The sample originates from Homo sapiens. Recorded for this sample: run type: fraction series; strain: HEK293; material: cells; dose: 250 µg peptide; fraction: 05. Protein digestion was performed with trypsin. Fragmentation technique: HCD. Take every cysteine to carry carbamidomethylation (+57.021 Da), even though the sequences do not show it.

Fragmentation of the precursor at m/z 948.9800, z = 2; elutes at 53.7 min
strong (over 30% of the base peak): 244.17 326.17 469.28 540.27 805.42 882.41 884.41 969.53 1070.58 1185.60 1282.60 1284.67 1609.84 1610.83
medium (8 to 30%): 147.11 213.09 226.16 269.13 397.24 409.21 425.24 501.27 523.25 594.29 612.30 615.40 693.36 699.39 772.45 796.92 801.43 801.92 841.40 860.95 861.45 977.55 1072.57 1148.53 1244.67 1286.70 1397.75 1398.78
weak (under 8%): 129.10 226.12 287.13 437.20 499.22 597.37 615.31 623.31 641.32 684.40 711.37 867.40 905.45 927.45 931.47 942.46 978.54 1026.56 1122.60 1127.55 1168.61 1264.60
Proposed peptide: ASQPDLVDTPTSSKPQPK via the M+1 peak
P(correct): 90%
Elemental formula: C81H134N22O30 | Monoisotopic mass: 1894.9636 Da | Bond coverage: 11 of 17 | Organism: Homo sapiens | Neutral mass: 1895.945 Da (M+1 peak)
Ions assigned: {"129.10": "y1-H2O", "147.11": "y1", "213.09": "internal PD", "226.12": "internal QP", "226.16": "y2-H2O", "244.17": "y2", "269.13": "b3-H2O", "287.13": "b3", "326.17": "internal PDL", "425.24": "internal PDLV", "469.28": "y4", "499.22": "b5", "501.27": "internal PTSSK", "540.27": "internal PDLVD", "594.29": "b6-H2O", "597.37": "y5", "612.30": "b6", "641.32": "internal PDLVDT", "684.40": "y6", "693.36": "b7-H2O", "699.39": "y13++", "711.37": "b7", "805.42": "y15++", "860.95": "y16-NH3++", "861.45": "y16-NH3++ M+1", "969.53": "y9", "1070.58": "y10", "1185.60": "y11", "1284.67": "y12", "1397.75": "y13", "1609.84": "y15", "1610.83": "y15 M+1"}